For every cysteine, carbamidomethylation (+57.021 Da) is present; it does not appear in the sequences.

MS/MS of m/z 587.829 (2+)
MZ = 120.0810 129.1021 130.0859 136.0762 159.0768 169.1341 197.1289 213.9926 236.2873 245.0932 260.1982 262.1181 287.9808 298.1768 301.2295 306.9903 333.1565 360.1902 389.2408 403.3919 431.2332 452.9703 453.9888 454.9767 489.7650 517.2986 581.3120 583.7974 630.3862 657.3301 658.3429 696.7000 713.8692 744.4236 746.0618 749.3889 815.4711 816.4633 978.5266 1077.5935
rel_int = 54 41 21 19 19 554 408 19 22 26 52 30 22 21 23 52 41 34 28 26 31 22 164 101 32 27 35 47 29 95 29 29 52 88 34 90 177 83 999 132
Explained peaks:
y8	978.5266
a2	169.1341
b2	197.1289
y7	815.4711
y9	1077.5935
y6	744.4236
y2	260.1982
y1-H2O	129.1021
b3	360.1902
y8 2+	489.7650
b4	431.2332
b6	658.3429
y5	630.3862
y3	389.2408
y4	517.2986
y1-NH3	130.0859
imm(Y)	136.0762
ID: PVYANLQELK (prob. 99%)
Mods: none
Formula: C54H87N13O16
Intensity explained: 71%
Protein match: Rho GTPase-activating protein 12 (ARHGAP12, Q8IWW6)
Species: Homo sapiens
Neutral mass: 1173.643 Da
Stretches of unproven order: L9-K10

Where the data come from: Species of origin: Homo sapiens. The method of fragmentation was HCD.